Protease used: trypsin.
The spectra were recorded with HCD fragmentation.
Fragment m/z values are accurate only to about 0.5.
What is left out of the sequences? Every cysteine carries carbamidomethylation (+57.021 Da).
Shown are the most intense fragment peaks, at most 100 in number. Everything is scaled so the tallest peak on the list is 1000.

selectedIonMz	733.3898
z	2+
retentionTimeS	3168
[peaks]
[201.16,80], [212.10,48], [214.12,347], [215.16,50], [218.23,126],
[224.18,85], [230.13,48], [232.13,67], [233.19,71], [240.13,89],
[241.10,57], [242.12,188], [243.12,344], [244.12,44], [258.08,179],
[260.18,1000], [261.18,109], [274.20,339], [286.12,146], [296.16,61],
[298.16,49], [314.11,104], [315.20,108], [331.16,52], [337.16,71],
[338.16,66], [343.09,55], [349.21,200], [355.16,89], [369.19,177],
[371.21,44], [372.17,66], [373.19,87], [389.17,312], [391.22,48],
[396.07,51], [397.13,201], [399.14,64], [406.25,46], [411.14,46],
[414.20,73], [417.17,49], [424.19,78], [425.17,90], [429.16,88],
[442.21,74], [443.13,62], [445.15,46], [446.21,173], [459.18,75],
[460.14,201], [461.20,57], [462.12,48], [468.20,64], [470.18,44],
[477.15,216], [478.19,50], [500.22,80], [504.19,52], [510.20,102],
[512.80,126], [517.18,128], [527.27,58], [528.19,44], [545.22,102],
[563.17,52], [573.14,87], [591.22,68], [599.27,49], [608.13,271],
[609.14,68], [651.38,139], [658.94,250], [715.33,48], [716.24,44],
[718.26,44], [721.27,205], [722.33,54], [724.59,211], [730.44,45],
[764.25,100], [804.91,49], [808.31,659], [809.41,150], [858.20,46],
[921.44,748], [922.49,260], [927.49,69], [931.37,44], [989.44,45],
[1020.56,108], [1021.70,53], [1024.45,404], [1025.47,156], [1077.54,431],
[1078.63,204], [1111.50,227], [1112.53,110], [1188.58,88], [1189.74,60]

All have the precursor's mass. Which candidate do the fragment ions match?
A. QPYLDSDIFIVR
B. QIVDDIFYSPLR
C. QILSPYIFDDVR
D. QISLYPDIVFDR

C; QILSPYIFDDVR.

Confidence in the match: 0.99
Assignments: 1077.54 (b9), 1024.45 (y8), 214.12 (a2), 274.20 (y2), 389.17 (y3), 1111.50 (y9), 724.59 (precursor-H2O++), 1078.63 (b9 iso1), 242.12 (b2), 1025.47 (y8 iso1), 651.38 (y5), 512.80 (y8++), 1112.53 (y9 iso1), 764.25 (y6), 425.17 (b4-NH3), 355.16 (b3), 224.18 (b2-H2O), 424.19 (b4-H2O), 442.21 (b4), 414.20 (a4), 337.16 (b3-H2O), 927.49 (y7), 372.17 (y3-NH3), 504.19 (y4), 371.21 (y3-H2O)